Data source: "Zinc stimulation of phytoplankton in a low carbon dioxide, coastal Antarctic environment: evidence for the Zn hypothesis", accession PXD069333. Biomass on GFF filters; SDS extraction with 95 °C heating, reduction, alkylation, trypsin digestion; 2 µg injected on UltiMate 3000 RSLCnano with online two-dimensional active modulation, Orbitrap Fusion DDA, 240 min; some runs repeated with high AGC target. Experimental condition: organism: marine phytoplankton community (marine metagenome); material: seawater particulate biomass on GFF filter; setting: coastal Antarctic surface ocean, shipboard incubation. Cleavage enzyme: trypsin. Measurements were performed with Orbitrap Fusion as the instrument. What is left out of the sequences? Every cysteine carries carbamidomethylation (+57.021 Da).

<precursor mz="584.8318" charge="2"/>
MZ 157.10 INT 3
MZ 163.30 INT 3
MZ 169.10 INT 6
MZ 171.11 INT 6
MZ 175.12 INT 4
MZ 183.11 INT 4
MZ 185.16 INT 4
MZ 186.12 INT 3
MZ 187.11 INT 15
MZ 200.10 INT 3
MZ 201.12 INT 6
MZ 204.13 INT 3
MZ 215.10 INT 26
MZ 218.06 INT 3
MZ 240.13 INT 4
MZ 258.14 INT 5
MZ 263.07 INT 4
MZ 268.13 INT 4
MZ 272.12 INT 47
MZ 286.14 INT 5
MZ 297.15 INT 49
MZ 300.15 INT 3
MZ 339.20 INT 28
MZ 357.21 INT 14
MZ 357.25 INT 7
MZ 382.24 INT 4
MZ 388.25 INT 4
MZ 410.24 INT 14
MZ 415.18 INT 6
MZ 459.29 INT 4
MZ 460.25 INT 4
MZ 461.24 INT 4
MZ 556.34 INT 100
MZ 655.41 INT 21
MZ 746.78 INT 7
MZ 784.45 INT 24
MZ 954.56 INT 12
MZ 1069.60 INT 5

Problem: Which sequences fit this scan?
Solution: VDGLEVPAQIK
Posterior probability: 0.99

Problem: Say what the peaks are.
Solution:
- 388.25: y3
- 459.29: y4
- 556.34: y5
- 655.41: y6
- 784.45: y7
- 954.56: y9
- 215.10: b2
- 272.12: b3
- 187.11: a2
- 169.10: int PA
- 171.11: int GL
- 200.10: int AQ
- 286.14: int DGL
- 297.15: int PAQ
- 300.15: int GLE
- 410.24: int PAQI
- 415.18: int DGLE

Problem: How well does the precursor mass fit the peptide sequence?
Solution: -0.8 ppm, based on a calculated m/z of 584.8322.

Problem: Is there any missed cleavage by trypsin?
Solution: Count: 0.

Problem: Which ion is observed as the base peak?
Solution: At m/z 556.34 the ion is y5, which denotes the last 5 residues (PAQIK), charge 1+.

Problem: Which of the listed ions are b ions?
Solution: b2 and b3.